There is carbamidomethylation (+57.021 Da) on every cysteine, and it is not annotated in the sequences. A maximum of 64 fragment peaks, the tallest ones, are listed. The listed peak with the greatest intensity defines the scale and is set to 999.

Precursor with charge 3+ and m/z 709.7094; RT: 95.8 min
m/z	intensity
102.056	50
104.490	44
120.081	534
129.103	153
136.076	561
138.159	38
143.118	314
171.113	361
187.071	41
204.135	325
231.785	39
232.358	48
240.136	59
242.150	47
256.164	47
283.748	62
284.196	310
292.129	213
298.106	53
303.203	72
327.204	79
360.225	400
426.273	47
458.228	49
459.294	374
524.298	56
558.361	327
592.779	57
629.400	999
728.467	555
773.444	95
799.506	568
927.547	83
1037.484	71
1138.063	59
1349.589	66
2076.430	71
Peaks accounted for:
ion	m/z
y7	629.40
y9	799.51
immonium Y	136.08
y8	728.47
immonium F	120.08
y4	360.23
y5	459.29
b2	171.11
y6	558.36
y2	204.14
a2	143.12
b3	284.20
int(YQ)	292.13
y1-H2O	129.10
int(AVVG)	327.20
y3	303.20
b10	1037.48
immonium E	102.06
int(VVG)	256.16
int(AVA)	242.15
int(EG)	187.07
Best match: GLLFSGFEGEYQAVAVVGVGK (99%)
Mods: none | Calculated monoisotopic mass: 2126.1048 Da | Precursor mass error: +0.7 ppm | Stretches of unproven order: G1-L2, F4-E10, Y11-Q12, G20-K21

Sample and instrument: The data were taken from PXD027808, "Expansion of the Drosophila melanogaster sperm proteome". The origin of the sample is Drosophila melanogaster. Sample conditions: strain: w1118; material: sperm from seminal vesicles; time: 7 days old; medium: cornmeal medium. The proteins had been digested by trypsin. MS instrument: Q Exactive.